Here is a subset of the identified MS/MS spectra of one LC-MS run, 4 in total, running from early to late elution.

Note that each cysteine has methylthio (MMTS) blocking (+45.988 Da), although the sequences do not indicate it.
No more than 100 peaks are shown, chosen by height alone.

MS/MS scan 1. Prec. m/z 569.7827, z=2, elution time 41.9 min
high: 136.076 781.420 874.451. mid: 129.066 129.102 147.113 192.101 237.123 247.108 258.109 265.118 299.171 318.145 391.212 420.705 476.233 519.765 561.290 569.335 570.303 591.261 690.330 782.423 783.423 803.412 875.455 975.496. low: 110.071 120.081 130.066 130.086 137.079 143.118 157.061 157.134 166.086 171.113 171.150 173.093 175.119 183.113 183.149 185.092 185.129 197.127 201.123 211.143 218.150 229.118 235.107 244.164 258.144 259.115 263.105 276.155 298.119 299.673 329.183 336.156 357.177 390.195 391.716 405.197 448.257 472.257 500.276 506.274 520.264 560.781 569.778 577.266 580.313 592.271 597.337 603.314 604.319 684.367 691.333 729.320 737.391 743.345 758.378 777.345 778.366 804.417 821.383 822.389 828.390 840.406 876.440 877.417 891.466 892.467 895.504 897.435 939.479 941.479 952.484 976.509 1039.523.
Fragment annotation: 147.113 y1+, 276.155 y2+, 405.197 y3+, 476.233 y4+, 591.261 y5+, 690.330 y6+, 803.412 y7+, 874.451 y8+, 975.496 y9+, 265.118 b2+, 336.156 b3+, 129.102 y1-H2O+, 130.086 y1-NH3+, 258.144 y2-H2O+, 247.108 b2-H2O+, 318.145 b3-H2O+, 237.123 a2+, 560.781 precursor-H2O++, 136.076 imm. Y, 137.079 imm. Y M+1, 691.333 y6+ M+1, 804.417 y7+ M+1, 875.455 y8+ M+1
Top hit: YTALVDAEEK (fairly confident)
Calculated monoisotopic mass: 1137.5554 Da; Precursor error: -4.0 ppm; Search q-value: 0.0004; Precursor neutral mass: 1137.551 Da; Order taken from the database: none

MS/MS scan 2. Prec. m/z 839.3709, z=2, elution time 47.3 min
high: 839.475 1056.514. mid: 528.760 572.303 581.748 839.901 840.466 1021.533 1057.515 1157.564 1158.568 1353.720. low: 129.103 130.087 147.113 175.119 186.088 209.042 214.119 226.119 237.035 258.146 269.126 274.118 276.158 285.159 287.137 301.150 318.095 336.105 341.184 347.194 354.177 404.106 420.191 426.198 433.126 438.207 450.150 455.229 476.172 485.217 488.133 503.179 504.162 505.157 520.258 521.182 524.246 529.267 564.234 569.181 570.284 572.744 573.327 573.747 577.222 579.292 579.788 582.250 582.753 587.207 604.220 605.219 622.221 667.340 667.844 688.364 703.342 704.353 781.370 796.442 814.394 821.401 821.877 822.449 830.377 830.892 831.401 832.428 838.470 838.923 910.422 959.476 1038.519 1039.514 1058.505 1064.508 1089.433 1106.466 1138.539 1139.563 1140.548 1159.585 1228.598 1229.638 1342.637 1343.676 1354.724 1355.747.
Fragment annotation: 147.113 y1+, 276.158 y2+, 347.194 y3+, 572.303 y5+, 703.342 y6+, 831.401 y7+, 959.476 y8+, 1056.514 y9+, 528.760 y9++, 1157.564 y10+, 579.292 y10++, 1228.598 y11+, 1342.637 y12+, 237.035 b2+, 336.105 b3+, 450.150 b4+, 521.182 b5+, 622.221 b6+, 129.103 y1-H2O+, 130.087 y1-NH3+, 258.146 y2-H2O+, 1038.519 y9-H2O+, 1139.563 y10-H2O+, 1140.548 y10-NH3+, 570.284 y10-H2O++, 318.095 b3-H2O+, 433.126 b4-NH3+, 503.179 b5-H2O+, 504.162 b5-NH3+, 604.220 b6-H2O+, 1089.433 b10-NH3+, 209.042 a2+, 830.377 precursor-H2O++, 186.088 internal-NA, 214.119 internal-VN, 226.119 internal-PQ, 269.126 internal-NAT-H2O, 287.137 internal-NAT, 301.150 internal-SVN, 354.177 internal-PQQ, 426.198 internal-PQAE, 485.217 internal-PQQM, 605.219 b6-H2O+ M+1, 1039.514 y9-H2O+ M+1, 1057.515 y9+ M+1, 1158.568 y10+ M+1
Top hit: CSVNATPQQMPQAEK (confident)
Calculated monoisotopic mass: 1676.7320 Da; Precursor error: -2.9 ppm; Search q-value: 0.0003; Protein's organism: Rattus norvegicus; Precursor neutral mass: 1676.727 Da; Order taken from the database: C1-S2, P11-Q12

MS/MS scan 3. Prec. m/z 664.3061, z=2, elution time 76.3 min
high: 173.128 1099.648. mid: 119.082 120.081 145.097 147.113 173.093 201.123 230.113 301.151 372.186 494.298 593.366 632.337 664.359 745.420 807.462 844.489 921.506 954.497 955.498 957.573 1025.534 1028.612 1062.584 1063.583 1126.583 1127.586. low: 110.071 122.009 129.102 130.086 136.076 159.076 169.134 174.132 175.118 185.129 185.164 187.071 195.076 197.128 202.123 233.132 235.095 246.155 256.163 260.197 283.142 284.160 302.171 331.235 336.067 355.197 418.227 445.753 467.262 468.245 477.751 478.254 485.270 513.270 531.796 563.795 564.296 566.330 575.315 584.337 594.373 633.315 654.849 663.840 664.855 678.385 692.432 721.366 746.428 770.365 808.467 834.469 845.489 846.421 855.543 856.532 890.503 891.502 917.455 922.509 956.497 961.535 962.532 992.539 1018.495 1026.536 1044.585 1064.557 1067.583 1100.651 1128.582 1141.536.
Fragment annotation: 147.113 y1+, 418.227 y4+, 678.385 y6+, 834.469 y8+, 921.506 y9+, 992.539 y10+, 1141.536 y11+, 187.071 b2+, 336.067 b3+, 129.102 y1-H2O+, 130.086 y1-NH3+, 159.076 a2+, 120.081 imm. F, 922.509 y9+ M+1
Top hit: ADCASGVFLAAEK (fairly confident)
Calculated monoisotopic mass: 1326.5948 Da; Precursor error: +2.1 ppm; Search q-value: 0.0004; Protein's organism: Rattus norvegicus; Precursor neutral mass: 1326.598 Da; Order taken from the database: A1-D2, G6-V7, F8-L9, A10-E12
Further peaks fit a co-eluting peptide: TQAALVLGSLEAR/2 at m/z 664.88, with 175.118 y1+, 230.113 b2+, 246.155 y2+, 301.151 b3+, 372.186 b4+, 485.270 b5+, 575.315 y5+, 584.337 b6+, 632.337 y6+, 745.420 y7+, 844.489 y8+, 957.573 y9+, 1028.612 y10+, 1099.648 y11+

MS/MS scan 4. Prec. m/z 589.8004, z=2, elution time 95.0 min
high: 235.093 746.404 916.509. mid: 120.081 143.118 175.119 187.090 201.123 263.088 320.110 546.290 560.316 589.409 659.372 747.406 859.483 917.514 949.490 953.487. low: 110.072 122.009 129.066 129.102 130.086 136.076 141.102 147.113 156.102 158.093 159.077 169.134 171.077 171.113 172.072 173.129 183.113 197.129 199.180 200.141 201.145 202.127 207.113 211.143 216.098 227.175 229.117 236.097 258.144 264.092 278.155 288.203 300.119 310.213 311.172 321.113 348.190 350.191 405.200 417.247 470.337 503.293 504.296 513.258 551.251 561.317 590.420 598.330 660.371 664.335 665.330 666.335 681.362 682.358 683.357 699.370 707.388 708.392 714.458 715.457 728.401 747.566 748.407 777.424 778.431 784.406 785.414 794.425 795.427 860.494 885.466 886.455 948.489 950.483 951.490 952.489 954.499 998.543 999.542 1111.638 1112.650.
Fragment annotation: 175.119 y1+, 288.203 y2+, 417.247 y3+, 546.290 y4+, 659.372 y5+, 746.404 y6+, 859.483 y7+, 916.509 y8+, 263.088 b2+, 320.110 b3+, 158.093 y1-NH3+, 728.401 y6-H2O+, 122.009 a1+, 235.093 a2+, 143.118 internal-LG-CO, 171.113 internal-LG, 173.129 internal-IS-CO, 183.113 internal-IS-H2O, 201.123 internal-IS, 258.144 internal-GIS, 202.127 internal-IS M+1, 236.097 a2+ M+1, 264.092 b2+ M+1, 321.113 b3+ M+1, 660.371 y5+ M+1, 747.406 y6+ M+1, 748.407 y6+ M+2, 860.494 y7+ M+1, 917.514 y8+ M+1
Top hit: CLGISLEELR (confident)
Calculated monoisotopic mass: 1177.5835 Da; Precursor error: +2.3 ppm; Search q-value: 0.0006; Protein's organism: Rattus norvegicus; Precursor neutral mass: 1177.586 Da; Order taken from the database: C1-L2
Further peaks fit a co-eluting peptide: QIEINTISASFGGLASR/3 at m/z 588.65, with 503.293 y5+, 560.316 y6+, 699.370 b6+, 707.388 y7+, 952.489 y10+

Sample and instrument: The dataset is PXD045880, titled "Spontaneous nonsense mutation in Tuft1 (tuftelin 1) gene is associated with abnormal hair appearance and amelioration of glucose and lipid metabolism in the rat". The sample derives from Rattus norvegicus. Sample details: strain: BXH6 recombinant inbred; material: liver; genotype: wild type. enzyme=trypsin. The instrument was Orbitrap Exploris 480, and the fragmentation method was HCD.